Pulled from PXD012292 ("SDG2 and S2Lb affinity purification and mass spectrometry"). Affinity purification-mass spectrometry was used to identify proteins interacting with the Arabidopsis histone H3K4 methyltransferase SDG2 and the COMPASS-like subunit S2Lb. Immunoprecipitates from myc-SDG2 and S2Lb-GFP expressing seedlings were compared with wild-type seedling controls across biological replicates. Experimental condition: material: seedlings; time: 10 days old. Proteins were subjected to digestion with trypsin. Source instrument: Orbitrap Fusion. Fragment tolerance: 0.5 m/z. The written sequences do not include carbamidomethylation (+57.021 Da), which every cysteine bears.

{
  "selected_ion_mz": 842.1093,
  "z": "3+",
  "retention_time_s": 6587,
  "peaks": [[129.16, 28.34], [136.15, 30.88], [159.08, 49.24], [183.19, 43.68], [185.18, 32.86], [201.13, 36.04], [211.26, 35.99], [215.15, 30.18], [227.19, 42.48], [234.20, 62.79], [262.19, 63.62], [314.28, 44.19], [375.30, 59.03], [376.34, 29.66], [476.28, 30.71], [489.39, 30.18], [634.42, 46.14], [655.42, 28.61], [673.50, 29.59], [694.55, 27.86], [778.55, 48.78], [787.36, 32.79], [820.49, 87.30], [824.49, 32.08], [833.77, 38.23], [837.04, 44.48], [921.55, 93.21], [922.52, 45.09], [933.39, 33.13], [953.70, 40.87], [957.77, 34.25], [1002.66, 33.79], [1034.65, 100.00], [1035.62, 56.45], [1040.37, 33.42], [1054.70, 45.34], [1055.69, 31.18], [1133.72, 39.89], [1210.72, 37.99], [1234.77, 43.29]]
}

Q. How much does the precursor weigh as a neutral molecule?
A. Neutral mass: 2523.306 Da; formula: (m/z − 1.00728) × 3.

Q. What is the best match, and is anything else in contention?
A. NFITFAGISPEITVLTWNNTASK [99%]

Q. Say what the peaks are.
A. 1034.65 y9, 921.55 y8, 820.49 y7, 262.19 b2, 234.20 y2, 375.30 b3, 1035.62 y9 13C, 159.08 immonium W, 634.42 y6, 922.52 y8 13C, 1234.77 y11, 1133.72 y10, 787.36 y14++, 476.28 b4, 129.16 y1-H2O, 694.55 b6